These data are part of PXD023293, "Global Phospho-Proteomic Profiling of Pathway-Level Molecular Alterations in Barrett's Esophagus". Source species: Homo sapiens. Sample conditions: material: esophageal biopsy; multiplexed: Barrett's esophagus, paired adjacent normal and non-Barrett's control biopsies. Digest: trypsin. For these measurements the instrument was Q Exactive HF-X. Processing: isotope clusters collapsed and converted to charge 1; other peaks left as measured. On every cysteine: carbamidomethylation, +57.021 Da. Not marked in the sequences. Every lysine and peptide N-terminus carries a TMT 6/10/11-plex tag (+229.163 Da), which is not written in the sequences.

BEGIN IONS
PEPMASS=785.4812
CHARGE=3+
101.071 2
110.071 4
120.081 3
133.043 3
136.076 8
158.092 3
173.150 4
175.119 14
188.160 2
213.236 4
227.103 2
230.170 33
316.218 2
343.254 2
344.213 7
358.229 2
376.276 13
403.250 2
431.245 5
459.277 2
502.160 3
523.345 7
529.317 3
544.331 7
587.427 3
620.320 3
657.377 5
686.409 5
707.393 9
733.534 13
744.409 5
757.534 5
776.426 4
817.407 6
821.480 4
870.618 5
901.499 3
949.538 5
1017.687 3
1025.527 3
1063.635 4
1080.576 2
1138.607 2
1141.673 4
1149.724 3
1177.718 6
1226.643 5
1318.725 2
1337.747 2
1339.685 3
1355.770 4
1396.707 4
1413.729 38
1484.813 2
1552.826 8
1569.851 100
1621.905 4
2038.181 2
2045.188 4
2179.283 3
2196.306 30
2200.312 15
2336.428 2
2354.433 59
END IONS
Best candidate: KAVLFCLSEDKK
Confidence: highly likely
Modifications: only the fixed ones
Mass error: +0.1 ppm
Matched intensity: 30%
Backbone bonds with an ion: 7 of 11
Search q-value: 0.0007
Source protein: Cofilin-1 (CFL1, P23528)
Residues: 34-45
Species: Homo sapiens
Measured neutral mass: 2353.422 Da
Stretches of unproven order: A2-V3, L7-D10
Labelled peaks: 2354.433 precursor, 230.170 intact tag, 733.534 y2, 376.276 y1, 1177.718 b6, 870.618 b4, 757.534 b3, 1621.905 b10, 587.427 b1, 1149.724 a6, 133.043 imm(C(cam)), 1017.687 b5, 120.081 imm(F), 1337.747 y7, 1484.813 y8